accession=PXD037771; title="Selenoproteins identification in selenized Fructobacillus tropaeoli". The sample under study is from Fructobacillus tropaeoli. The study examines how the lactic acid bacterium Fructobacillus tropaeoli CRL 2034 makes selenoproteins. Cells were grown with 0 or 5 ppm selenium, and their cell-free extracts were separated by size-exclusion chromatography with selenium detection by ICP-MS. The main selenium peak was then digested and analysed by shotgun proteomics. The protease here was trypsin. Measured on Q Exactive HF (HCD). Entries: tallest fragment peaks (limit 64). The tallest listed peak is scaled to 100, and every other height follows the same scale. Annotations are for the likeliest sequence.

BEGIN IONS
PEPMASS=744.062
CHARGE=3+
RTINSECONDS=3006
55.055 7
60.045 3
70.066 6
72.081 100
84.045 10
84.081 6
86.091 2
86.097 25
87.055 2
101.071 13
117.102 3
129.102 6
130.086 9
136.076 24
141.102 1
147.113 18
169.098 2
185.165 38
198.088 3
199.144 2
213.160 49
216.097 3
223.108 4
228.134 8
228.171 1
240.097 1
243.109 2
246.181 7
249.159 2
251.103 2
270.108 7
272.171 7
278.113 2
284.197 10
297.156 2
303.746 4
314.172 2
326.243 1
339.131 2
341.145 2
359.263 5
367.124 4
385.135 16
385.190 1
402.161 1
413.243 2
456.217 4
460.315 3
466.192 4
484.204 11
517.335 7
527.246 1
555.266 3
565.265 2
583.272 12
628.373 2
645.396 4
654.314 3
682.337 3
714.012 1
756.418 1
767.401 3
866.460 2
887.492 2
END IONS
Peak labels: y1 +K (147.113) | y2 +V (246.181) | y3 +L (359.263) | y4 +T (460.315) | y5 +G (517.335) | y6 +Q (645.396) | y8 +NQ (887.492) | b2 +VL (213.160) | b3 +A (284.197) | b8 (767.401) | b9 +V (866.460) | y1-H2O (129.102) | y1-NH3 (130.086) | y2-H2O (228.171) | y6-NH3 (628.373) | y7-NH3 (756.418) | a2 (185.165) | int. AP-CO (141.102) | int. AP (169.098) | int. QS-H2O (198.088) | int. VV (199.144) | int. QS (216.097) | int. SY-CO (223.108) | int. VQ (228.134) | int. NQ (243.109) | int. SY (251.103) | int. PGD (270.108) | int. YN (278.113) | int. DVV (314.172) | int. APGD (341.145) | int. PGDD (385.135) | int. PGDDV (484.204) | int. PGDDVV (583.272) | imm. S (60.045) | imm. P (70.066) | imm. V (72.081) | imm. Q-NH3 (84.045) | imm. K-NH3 (84.081) | imm. L/I (86.097) | imm. N (87.055) | imm. Q (101.071) | imm. Y (136.076)
Suggested sequence: VLAPGDDVVVQSYNQQGTLVK
Reliability: 0.99
Modified residues: none | Calculated monoisotopic mass: 2229.1641 Da | Cleavages seen: 11 of 20 | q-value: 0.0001 | From protein: Endonuclease MutS2 (mutS2, A0A3F3H1U5) | Precursor neutral mass: 2229.164 Da